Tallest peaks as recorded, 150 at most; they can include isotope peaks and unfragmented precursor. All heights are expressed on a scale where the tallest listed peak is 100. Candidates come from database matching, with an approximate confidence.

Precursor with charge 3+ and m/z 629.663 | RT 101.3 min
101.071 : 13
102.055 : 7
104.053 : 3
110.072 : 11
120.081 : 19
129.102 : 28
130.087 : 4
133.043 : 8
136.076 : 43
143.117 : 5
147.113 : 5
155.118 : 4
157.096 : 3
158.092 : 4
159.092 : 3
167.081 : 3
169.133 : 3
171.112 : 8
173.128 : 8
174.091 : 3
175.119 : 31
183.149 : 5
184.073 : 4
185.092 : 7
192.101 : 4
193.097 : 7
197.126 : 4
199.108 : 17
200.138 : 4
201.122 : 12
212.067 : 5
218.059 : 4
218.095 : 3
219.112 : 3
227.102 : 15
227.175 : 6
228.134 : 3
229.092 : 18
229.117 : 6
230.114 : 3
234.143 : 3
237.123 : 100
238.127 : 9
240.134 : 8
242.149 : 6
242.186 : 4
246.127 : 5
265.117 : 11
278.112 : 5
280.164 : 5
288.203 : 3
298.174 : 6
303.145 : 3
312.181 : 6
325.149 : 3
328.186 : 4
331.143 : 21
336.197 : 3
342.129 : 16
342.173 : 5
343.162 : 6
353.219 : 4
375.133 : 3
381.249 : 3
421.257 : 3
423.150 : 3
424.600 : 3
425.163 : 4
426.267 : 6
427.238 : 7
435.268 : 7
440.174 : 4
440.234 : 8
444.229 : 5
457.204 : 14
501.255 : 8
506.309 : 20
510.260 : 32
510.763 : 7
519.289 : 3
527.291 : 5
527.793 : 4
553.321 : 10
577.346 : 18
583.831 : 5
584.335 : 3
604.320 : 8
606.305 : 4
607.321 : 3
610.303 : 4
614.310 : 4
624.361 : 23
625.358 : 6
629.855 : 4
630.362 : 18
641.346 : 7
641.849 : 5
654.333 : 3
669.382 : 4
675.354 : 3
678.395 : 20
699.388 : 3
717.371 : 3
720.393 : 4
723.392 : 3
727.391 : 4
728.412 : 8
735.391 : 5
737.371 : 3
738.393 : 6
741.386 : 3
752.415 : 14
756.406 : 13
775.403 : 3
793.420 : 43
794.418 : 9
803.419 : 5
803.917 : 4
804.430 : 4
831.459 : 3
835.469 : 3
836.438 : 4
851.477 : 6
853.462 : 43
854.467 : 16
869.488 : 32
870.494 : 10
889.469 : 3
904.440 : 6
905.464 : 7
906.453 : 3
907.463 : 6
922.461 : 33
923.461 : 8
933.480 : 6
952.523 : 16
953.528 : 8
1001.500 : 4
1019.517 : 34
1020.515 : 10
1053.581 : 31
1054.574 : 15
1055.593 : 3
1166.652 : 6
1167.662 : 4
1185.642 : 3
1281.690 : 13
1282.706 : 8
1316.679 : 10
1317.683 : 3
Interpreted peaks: a2 at 237.123, Imm-Y at 136.076, y7 at 853.462, y9 at 1053.581, y1 at 175.119, y5 at 624.361, y8 at 952.523, y7 iso1 at 854.467, y6 at 752.415, internal NNLD at 457.204, y11 at 1281.690, Imm-Q at 101.071, Imm-H at 110.072, b2 at 265.117, y4 at 553.321, a2 iso1 at 238.127, y3 at 440.234, y8 iso1 at 953.528, y7++ at 427.238, y11++ at 641.346, y10 at 1166.652, y5 iso1 at 625.358, internal NLD at 343.162, y2 at 312.181, y10++ at 583.831, y11++ iso1 at 641.849, y6-NH3 at 735.391, y14-NH3++ at 803.419, y9++ at 527.291, y7-NH3 at 836.438, y9++ iso1 at 527.793, y14-NH3++ iso1 at 803.917, y1-NH3 at 158.092, y10 iso1 at 1167.662, y10++ iso1 at 584.335, y5-NH3 at 607.321
Proposed peptide: TYNNLDITVTQALQHR (high, 99%)
Modified residues: none
Elemental formula: C81H131N25O27
Theoretical neutral mass: 1885.9646 Da
Bond coverage: 12 of 15
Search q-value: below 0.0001
Order not fixed by the main ion series: T1-Y2, N3-L5

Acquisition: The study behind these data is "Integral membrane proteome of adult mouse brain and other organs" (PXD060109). The sample material stems from Mus musculus. Conditions of this sample: genotype: wild type; material: bladder; extract: integral membrane fraction (carbonate-extracted); time: adult. Proteins were proteolysed with trypsin.